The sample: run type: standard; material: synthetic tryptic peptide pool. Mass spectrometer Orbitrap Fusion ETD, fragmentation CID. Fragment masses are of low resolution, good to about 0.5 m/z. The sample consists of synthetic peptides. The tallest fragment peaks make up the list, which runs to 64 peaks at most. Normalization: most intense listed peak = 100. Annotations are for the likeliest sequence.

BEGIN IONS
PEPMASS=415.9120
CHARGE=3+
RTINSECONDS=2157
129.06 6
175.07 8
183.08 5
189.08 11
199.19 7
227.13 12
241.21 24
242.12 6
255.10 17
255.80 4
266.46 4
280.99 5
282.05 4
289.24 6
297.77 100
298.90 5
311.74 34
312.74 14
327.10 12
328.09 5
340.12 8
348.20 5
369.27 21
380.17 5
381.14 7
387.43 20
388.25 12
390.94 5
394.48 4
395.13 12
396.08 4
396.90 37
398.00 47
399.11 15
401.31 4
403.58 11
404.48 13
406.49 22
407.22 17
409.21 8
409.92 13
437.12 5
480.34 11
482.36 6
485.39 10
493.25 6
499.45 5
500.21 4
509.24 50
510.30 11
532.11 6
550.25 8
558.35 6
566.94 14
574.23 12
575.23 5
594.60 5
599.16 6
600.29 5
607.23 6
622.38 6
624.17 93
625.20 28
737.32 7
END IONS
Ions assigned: [(395.13, "y3"), (624.17, "y5"), (566.94, "y10^2+"), (622.38, "b6"), (311.74, "b6^2+"), (550.25, "b10^2+"), (129.06, "y1-H2O"), (255.10, "b5^2+ or y4^2+"), (369.27, "y6^2+ or b7^2+"), (509.24, "y4 or b5"), (409.92, "precursor-H2O^3+"), (396.08, "y3 isotope"), (625.20, "y5 isotope")]
Top hit: IKGLPIDNFTK
Estimated probability: 0.99
PTMs: none
Elemental formula: C58H96N14O16
Calculated monoisotopic mass: 1244.7129 Da
Precursor error: +1.0 ppm
Matched intensity: 34%
Bond coverage: 4 of 10
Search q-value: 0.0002
Measured neutral mass: 1244.714 Da
Order not shown by the fragments: K2-I6, D7-N8, F9-T10